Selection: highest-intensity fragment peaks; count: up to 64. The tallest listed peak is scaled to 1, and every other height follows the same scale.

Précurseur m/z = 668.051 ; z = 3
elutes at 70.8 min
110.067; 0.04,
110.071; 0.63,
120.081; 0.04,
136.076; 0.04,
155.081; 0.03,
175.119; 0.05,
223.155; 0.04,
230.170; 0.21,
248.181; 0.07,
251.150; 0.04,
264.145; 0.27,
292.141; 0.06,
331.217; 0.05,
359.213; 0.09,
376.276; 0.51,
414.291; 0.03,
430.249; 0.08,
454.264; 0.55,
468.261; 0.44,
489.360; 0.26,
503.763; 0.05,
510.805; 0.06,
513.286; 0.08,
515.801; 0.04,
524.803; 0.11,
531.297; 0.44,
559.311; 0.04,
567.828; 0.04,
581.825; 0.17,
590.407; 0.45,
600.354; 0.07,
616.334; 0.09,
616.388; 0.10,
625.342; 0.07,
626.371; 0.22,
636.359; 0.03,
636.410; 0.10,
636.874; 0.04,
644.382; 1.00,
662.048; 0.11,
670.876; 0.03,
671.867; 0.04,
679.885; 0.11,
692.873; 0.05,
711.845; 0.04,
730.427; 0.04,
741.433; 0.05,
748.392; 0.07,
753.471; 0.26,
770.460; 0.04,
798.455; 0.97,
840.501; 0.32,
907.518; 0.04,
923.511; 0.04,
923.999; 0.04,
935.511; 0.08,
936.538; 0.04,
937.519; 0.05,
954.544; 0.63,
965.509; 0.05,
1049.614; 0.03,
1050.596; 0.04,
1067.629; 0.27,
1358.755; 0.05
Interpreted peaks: {"y1": 376.276, "y2": 489.360, "y3": 590.407, "y4": 753.471, "y5": 840.501, "y6": 954.544, "y7": 1067.629, "y10": 1358.755, "y10(2+)": 679.885, "b1": 359.213, "b2": 430.249, "b3": 531.297, "b4": 644.382, "b5": 741.433, "b6": 798.455, "b7": 935.511, "b7(2+)": 468.261, "b8(2+)": 524.803, "b9(2+)": 581.825, "b10(2+)": 625.342, "y6-18": 936.538, "y6-17": 937.519, "y7-18": 1049.614, "y7-17": 1050.596, "y10-18(2+)": 670.876, "b3-18": 513.286, "b4-18": 626.371, "b8-18(2+)": 515.801, "b10-18(2+)": 616.334, "b12-18(2+)": 748.392, "a1": 331.217, "a4": 616.388, "a6": 770.460, "a7": 907.518, "parent-18(3+)": 662.048, "int. PG": 155.081, "int. HL-28": 223.155, "int. HL": 251.150, "int. PGH": 292.141, "immonium H": 110.071, "immonium Y": 136.076, "tag ion": 230.170}
Putative IDs:
#1 (+229.16)-EATIPGHLNSYTIK(+229.16) | 0.99
Mods: a TMT 6/10/11-plex tag on the N-terminus and a TMT 6/10/11-plex tag on K14; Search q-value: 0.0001; Species: Felis catus; Precursor neutral mass: 2001.131 Da

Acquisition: Biological source: Felis catus. Sample details: material: kidney medulla. Digestion protease: trypsin. Acquisition instrument: Orbitrap Fusion Lumos.